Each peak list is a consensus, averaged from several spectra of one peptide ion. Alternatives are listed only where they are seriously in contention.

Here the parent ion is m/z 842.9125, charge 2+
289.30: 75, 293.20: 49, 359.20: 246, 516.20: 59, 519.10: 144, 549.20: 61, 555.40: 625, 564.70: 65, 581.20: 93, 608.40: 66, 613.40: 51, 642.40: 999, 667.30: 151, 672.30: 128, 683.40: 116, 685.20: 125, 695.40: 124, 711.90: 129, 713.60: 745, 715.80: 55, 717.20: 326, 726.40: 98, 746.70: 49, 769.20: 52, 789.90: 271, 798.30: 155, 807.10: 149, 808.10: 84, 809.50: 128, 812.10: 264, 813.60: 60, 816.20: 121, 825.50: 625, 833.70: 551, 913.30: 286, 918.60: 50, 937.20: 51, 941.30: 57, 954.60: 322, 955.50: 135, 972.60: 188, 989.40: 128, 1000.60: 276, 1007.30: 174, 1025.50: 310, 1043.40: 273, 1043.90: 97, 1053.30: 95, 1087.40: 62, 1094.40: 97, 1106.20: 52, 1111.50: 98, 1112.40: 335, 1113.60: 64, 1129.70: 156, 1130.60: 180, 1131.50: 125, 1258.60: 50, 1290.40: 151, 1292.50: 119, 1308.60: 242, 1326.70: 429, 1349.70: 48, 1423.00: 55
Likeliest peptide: YATGYESTVASPVPSR
Certainty: 99%
Lower-ranked matches: -
PTMs: none
Elemental formula: C74H113N19O26
Species: Schizosaccharomyces pombe
Order not fixed by the main ion series: Y1-T3, S7-V9, P12-V13, P14-R16
Peaks accounted for: y3 +PSR = 359.20; y5 +PV = 555.40; y6 +S = 642.40; y7 +A = 713.60; y10 +STV = 1000.60; y11 +E = 1129.70; y12 +Y = 1292.50; y13 +G = 1349.70; b6 = 685.20; b9 +STV = 972.60; b10 +A = 1043.40; b11 +S = 1130.60; b13 +PV = 1326.70; y7-H2O = 695.40; y14-H2O²⁺ = 717.20; b6-H2O = 667.30; b9-H2O = 954.60; b10-H2O = 1025.50; b13-H2O = 1308.60; p-H2O²⁺ = 833.70; b9-H2O isotope = 955.50; b11 isotope = 1131.50

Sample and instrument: The material is from Schizosaccharomyces pombe. The spectra were recorded with CID fragmentation. Fragment m/z values are accurate only to about 0.5.